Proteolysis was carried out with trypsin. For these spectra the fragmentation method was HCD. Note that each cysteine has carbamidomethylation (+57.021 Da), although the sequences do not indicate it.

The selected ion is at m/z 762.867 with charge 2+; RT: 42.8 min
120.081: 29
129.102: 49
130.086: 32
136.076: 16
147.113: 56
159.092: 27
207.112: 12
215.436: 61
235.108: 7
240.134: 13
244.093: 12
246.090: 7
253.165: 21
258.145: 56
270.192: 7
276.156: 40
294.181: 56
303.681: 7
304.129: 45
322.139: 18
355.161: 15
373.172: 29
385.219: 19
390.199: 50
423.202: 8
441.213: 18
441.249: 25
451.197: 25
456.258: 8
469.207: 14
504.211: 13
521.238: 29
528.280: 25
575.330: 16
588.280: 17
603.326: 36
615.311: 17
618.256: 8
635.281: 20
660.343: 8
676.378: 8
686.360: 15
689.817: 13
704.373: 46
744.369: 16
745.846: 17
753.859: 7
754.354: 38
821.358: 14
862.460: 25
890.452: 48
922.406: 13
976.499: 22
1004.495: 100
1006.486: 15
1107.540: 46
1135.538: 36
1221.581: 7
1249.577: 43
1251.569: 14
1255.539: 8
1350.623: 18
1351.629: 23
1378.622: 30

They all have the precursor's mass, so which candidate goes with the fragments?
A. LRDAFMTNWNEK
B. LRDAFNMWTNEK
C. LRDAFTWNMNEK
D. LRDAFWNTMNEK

C
Totals of matched b and y ions: 13 for A, 13 for B, 19 for C and 15 for D.

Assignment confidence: 99%
Explained peaks:
147.113	y1
276.156	y2
390.199	y3
521.238	y4
635.281	y5
821.358	y6
922.406	y7
1255.539	y10
270.192	b2
385.219	b3
456.258	b4
603.326	b5
704.373	b6
890.452	b7
1004.495	b8
1135.538	b9
1249.577	b10
1378.622	b11
689.817	b11²⁺
129.102	y1-H2O
130.086	y1-NH3
258.145	y2-H2O
373.172	y3-NH3
504.211	y4-NH3
618.256	y5-NH3
253.165	b2-NH3
686.360	b6-H2O
575.330	a5
676.378	a6
862.460	a7
976.499	a8
1107.540	a9
1221.581	a10
1350.623	a11
753.859	p-H2O²⁺
754.354	p-NH3²⁺
244.093	int. NE
246.090	int. NM
120.081	F immonium
159.092	W immonium
1351.629	a11 iso1